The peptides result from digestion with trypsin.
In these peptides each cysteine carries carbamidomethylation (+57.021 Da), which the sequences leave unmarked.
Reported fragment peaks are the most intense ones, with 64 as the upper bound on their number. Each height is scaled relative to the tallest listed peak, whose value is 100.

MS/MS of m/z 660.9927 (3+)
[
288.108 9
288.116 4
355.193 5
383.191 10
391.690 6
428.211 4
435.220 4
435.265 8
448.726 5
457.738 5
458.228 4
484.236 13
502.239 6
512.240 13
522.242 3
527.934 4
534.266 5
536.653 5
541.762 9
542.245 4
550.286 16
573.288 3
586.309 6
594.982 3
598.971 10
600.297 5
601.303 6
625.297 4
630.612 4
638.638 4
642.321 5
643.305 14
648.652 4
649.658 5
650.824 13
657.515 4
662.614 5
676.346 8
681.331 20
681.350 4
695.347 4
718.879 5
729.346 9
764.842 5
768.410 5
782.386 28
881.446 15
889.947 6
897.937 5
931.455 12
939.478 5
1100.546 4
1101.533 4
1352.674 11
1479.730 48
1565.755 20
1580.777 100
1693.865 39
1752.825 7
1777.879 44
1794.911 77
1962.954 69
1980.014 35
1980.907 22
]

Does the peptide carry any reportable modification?
No, none to report.

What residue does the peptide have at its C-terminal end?
Arginine, written R.

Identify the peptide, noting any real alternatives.
GETLTQREQGVTMDFIR
Assignment confidence: firm

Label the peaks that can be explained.
y13 (1580.777); y15 (1794.911); y12 (1479.730); y15-NH3 (1777.879); y14 (1693.865); y6 (782.386); y5 (681.331); y7 (881.446); b12 2+ (650.824); b5-H2O (484.236); b4-H2O (383.191); y15 3+ (598.971); b10-H2O 2+ (541.762); y11 2+ (676.346); y3 (435.265); y6 2+ (391.690); b7-H2O (768.410); b11 2+ (600.297); b14-H2O 2+ (764.842); b12-NH3 2+ (642.321); b3 (288.116); b8 2+ (458.228); b10 (1100.546)